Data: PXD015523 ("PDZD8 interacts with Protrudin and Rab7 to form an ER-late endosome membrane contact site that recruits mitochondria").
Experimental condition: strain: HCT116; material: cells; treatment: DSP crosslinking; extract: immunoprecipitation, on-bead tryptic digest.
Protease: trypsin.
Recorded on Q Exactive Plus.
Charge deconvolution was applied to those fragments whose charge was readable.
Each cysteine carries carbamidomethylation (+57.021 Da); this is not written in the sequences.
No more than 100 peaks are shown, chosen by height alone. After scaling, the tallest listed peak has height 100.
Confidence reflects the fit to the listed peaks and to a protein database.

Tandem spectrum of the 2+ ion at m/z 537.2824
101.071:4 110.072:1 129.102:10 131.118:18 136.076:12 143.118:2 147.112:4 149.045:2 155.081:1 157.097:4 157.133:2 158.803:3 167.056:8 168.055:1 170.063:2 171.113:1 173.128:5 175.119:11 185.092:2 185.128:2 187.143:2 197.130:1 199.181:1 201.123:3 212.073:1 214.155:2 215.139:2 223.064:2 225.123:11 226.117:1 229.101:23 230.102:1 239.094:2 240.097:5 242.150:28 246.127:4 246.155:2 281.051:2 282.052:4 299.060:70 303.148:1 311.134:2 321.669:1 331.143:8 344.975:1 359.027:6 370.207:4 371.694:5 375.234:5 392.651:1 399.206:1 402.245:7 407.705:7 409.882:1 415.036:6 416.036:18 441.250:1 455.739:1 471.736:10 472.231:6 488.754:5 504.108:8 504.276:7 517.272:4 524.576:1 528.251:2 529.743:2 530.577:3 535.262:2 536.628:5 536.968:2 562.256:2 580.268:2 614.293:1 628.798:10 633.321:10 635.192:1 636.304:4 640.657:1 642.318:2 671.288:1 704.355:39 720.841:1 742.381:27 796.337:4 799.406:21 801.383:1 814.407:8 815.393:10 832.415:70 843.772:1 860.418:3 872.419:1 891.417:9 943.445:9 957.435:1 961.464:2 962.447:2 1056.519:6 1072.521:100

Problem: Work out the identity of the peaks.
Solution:
175.119,y(1) +R
375.234,y(3) +SI
504.276,y(4) +E
633.321,y(5) +E
704.355,y(6) +A
832.415,y(7) +Q
242.150,b(2) +LQ
370.207,b(3) +Q
441.250,b(4) +A
814.407,y(7)-H2O
815.393,y(7)-NH3
407.705,y(7)-H2O²⁺
943.445,y(8)-NH3
471.736,y(8)-H2O²⁺
472.231,y(8)-NH3²⁺
225.123,b(2)-NH3
214.155,a(2)
101.071,immonium Q

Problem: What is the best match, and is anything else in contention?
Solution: LQQAEESIR
Estimated probability: 0.99
Close rivals: none close